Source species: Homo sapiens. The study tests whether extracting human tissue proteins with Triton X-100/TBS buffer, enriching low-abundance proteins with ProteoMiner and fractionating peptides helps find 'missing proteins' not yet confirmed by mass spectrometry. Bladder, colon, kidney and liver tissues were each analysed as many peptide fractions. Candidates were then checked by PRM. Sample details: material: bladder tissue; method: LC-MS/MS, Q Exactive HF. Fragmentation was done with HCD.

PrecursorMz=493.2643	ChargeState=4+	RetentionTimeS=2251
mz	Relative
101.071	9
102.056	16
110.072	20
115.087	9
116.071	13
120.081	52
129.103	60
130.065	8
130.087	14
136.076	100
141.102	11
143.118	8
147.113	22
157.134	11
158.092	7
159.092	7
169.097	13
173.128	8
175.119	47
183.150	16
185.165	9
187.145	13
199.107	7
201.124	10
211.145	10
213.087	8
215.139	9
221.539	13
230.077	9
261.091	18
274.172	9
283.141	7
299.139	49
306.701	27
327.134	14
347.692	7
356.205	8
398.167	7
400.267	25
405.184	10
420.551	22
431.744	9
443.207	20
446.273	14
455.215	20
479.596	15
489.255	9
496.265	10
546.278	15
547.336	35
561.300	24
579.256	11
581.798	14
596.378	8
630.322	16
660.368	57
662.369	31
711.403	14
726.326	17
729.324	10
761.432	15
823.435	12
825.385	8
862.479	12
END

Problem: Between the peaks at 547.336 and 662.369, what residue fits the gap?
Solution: A difference of 115.033 is observed; it matches aspartate (D), residue mass 115.027.

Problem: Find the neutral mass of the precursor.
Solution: A neutral mass of 1969.028 Da follows from (m/z − 1.00728) × 4.

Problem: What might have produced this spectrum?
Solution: KKPIEDPANDTVDFPKR (secure, 99%)

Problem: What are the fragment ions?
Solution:
mz,ion
175.119,y1 +R
400.267,y3 +PK
547.336,y4 +F
274.172,y4(2+)
662.369,y5 +D
761.432,y6 +V
862.479,y7 +T
431.744,y7(2+)
489.255,y8(2+) +D
546.278,y9(2+) +N
581.798,y10(2+) +A
630.322,y11(2+) +P
420.551,y11(3+)
129.103,b2(2+) +KK
596.378,b5 +PIE
711.403,b6 +D
356.205,b6(2+)
158.092,y1-NH3
347.692,b6-NH3(2+)
283.141,PAN internal
398.167,DPAN internal
455.215,PIED internal
102.056,imm(E)
120.081,imm(F)
Looks chimeric with: YYVDTAVR (2+, m/z 493.75): b2 327.134, y4 446.273, y5 561.300, y6 660.368, y7 823.435